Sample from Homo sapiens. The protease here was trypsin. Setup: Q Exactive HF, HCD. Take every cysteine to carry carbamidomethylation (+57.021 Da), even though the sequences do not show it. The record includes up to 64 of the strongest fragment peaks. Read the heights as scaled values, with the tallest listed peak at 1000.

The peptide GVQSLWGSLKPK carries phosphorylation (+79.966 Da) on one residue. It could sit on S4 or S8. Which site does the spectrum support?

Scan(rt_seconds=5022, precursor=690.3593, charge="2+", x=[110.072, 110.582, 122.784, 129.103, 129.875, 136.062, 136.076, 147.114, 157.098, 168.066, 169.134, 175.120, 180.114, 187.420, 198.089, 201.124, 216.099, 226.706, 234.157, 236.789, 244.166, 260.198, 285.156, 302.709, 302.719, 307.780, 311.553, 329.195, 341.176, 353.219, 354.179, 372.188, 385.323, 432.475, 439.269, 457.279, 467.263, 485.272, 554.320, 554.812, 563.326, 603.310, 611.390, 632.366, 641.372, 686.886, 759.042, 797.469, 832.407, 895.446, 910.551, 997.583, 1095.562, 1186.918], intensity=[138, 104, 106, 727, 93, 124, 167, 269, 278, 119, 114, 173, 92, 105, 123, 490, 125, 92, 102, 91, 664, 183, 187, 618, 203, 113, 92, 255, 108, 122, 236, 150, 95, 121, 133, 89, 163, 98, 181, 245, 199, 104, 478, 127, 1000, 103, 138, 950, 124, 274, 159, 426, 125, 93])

The modification is on S8: GVQSLWGS(+79.97)LKPK. The fragment evidence, b4 at 372.188, b5 at 485.272 and y7 at 895.446, agrees with S8 but not with S4.

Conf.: 0.99
Matched peaks: a2 129.103, y1 147.114, b2 157.098, internal QS-H2O 198.089, internal SL 201.124, internal QS 216.099, y2 244.166, b3 285.156, b4-H2O 354.179, b4 372.188, a5 457.279, b5-H2O 467.263, b5 485.272, y10-H3PO4++ 563.326, y10-H2O++ 603.310, y6-H3PO4 611.390, p-H3PO4++ 641.372, y7-H3PO4 797.469, y7 895.446, y8-H3PO4 910.551, y9-H3PO4 997.583, y9 1095.562